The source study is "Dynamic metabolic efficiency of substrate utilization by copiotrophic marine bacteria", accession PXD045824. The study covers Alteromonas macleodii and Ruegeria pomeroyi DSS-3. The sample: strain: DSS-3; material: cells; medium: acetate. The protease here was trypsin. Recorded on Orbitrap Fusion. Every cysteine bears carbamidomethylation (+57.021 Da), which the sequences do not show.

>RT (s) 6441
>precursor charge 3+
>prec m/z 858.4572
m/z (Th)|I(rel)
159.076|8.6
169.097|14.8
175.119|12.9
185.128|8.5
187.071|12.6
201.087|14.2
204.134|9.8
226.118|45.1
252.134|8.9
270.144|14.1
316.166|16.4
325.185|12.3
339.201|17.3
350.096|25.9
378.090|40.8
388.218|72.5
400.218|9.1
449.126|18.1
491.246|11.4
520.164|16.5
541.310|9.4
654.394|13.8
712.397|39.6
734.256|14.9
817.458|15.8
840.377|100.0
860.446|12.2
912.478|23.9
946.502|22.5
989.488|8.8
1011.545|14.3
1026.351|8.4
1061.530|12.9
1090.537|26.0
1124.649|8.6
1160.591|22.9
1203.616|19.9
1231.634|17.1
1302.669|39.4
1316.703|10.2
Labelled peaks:
204.134  y2
388.218  y4
712.397  y7
912.478  y9
1011.545  y10
201.087  b2
252.134  PAT-H2O internal
270.144  PAT internal
316.166  PAF internal
325.185  PQV internal
339.201  PQL internal
Sequences that fit:
- AEAPATPAFLSPAPQLVAEPQVPSGK - 90%
PTMs: none; Chemical formula: C117H185N29O36; Theoretical neutral mass: 2572.3537 Da; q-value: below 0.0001; Protein: Lipoprotein (SPO1770, Q5LSJ8); Neutral mass: 2572.350 Da; Residues the ladder does not order: A1-E2, A3-L16, A18-E19, P20-V22, P23-S24, G25-K26